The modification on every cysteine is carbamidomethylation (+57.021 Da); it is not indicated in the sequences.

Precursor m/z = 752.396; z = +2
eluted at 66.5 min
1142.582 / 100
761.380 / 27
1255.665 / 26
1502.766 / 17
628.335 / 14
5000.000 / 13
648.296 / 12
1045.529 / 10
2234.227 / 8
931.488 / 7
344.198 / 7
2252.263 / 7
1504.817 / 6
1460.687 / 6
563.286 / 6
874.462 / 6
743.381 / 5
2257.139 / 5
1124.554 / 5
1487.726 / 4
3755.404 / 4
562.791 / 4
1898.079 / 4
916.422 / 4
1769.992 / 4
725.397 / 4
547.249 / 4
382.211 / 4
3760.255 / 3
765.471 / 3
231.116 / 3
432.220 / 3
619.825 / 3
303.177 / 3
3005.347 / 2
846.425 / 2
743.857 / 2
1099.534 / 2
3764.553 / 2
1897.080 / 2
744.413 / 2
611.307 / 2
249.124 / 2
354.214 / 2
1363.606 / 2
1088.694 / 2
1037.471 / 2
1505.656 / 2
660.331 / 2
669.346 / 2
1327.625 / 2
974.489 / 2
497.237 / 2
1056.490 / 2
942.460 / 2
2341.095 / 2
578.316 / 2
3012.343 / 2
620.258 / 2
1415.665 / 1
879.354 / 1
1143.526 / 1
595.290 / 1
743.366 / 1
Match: FTLPNGNLSKEQR, 60% or FTLPNGLNSKEQR, 35%
Observed mass: 1502.777 Da
Ion assignments (best match): b2 249.124; y2 303.177; b3-H2O 344.198; y3 432.220; y10-H2O 2+ 562.791; y10-NH3 2+ 563.286; y11-NH3 2+ 619.825; y11 2+ 628.335; prec-H2O 2+ 743.381; y7 874.462; y8 931.488; y9 1045.529; y10 1142.582; y11 1255.665

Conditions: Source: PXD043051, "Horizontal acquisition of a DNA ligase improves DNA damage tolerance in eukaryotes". Biological source: Adineta vaga. Conditions of this sample: material: whole animal soluble protein extract. Enzymatic digestion was performed using trypsin. These spectra were measured on timsTOF Pro.